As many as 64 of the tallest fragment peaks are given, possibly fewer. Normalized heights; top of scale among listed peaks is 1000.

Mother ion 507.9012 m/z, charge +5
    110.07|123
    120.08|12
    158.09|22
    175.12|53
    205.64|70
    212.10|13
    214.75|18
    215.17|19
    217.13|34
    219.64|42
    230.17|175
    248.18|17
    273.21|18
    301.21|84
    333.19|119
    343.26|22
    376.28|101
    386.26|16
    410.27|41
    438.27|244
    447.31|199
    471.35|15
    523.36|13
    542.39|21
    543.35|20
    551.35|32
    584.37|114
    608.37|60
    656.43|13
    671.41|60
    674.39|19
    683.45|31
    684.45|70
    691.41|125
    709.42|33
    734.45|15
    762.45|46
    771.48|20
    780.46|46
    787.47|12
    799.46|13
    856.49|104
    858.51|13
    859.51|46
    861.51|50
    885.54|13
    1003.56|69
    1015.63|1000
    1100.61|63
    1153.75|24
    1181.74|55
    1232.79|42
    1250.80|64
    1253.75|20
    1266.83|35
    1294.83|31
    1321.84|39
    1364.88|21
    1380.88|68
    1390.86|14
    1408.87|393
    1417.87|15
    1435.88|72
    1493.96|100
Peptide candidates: {"[TMT6plex]-AHLGTALK[TMT6plex]ANPFGGASHAK[TMT6plex]": "firm"}
Mods: a TMT 6/10/11-plex tag on the N-terminus, a TMT 6/10/11-plex tag on K8 and a TMT 6/10/11-plex tag on K19 | Bond coverage: 16 of 18 | Organism: Homo sapiens | Neutral mass: 2534.470 Da | Order not fixed by the main ion series: L7-K8, G14-A15
Fragment assignments: [(110.07, "immonium H"), (120.08, "immonium F"), (212.10, "int NP"), (219.64, "b2^2+"), (230.17, "tag ion"), (273.21, "a1"), (301.21, "b1"), (376.28, "y1"), (410.27, "a2"), (438.27, "b2"), (447.31, "y2"), (471.35, "int LK[TMT6plex]"), (523.36, "a3"), (542.39, "int ALK[TMT6plex]"), (543.35, "int K[TMT6plex]AN"), (551.35, "b3"), (584.37, "y3"), (608.37, "b4"), (656.43, "int LK[TMT6plex]AN"), (671.41, "y4"), (691.41, "b5-18"), (709.42, "b5"), (762.45, "b6-18"), (780.46, "b6"), (799.46, "y6"), (856.49, "y7"), (1003.56, "y8"), (1100.61, "y9"), (1232.79, "b8-18"), (1250.80, "b8"), (1321.84, "b9"), (1417.87, "b10-18"), (1435.88, "b10")]

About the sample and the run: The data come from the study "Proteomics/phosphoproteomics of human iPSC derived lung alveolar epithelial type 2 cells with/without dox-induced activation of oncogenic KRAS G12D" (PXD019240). The sample originates from Homo sapiens. Recorded for this sample: strain: iPSC line with NKX2-1 GFP and SFTPC tdTomato reporters; material: iPSC-derived alveolar epithelial type 2 cells; genotype: doxycycline-inducible KRAS G12D in AAVS1; extract: whole proteome; tmt mix: doxycycline vs vehicle. The protease used was trypsin. The instrument used was Q Exactive HF-X. The peak lists were processed by MaxQuant, which moves fragments of known charge to their 1+ m/z.